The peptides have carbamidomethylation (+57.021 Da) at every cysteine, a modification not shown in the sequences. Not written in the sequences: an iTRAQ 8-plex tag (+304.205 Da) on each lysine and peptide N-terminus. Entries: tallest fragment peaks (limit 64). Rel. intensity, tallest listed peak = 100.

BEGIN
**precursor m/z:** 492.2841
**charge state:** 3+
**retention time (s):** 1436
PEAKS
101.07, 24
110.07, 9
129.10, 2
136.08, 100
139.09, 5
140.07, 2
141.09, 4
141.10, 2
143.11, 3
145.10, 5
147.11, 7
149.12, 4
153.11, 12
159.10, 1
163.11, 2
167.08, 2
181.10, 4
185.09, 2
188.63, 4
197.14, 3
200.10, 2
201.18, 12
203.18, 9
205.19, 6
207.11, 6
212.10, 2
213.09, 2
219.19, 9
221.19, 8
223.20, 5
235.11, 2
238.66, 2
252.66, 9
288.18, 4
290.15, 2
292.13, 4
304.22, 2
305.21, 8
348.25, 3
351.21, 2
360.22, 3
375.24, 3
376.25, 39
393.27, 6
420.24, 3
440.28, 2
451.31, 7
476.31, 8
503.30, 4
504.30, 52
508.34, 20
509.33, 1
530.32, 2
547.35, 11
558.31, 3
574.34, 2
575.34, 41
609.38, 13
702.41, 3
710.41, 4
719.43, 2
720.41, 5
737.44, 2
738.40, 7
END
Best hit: AQAYQTGK
Assignment confidence: 0.99
Elemental formula: C51[13C]14H107N17[15N]2O19
Monoisotopic mass: 1473.8401 Da
Precursor error: -6.5 ppm
Bond coverage: 7 of 7
Organism: Capra hircus
Precursor neutral mass: 1473.830 Da
Order not fixed by the main ion series: none
Assignments:
| m/z | ion |
|---|---|
| 101.07 | imm Q |
| 136.08 | imm Y |
| 200.10 | int. QA |
| 292.13 | int. YQ |
| 305.21 | cleaved tag |
| 348.25 | a1 |
| 360.22 | y4-H2O^2 |
| 376.25 | b1 |
| 451.31 | y1 |
| 476.31 | a2 |
| 504.30 | b2 |
| 508.34 | y2 |
| 547.35 | a3 |
| 558.31 | b3-NH3 |
| 575.34 | b3 |
| 609.38 | y3 |
| 710.41 | a4 |
| 719.43 | y4-H2O |
| 720.41 | y4-NH3 |
| 737.44 | y4 |
| 738.40 | b4 |

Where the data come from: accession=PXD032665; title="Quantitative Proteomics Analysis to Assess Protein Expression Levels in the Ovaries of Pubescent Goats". Sample origin: Capra hircus. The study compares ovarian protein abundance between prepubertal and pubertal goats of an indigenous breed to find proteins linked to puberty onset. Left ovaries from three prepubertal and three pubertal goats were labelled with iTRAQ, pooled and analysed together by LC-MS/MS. Experimental condition: strain: Anhui white goat; material: ovary; itraq mix: prepubertal and pubertal ovaries. The protease here was trypsin. Data were collected on Q Exactive HF.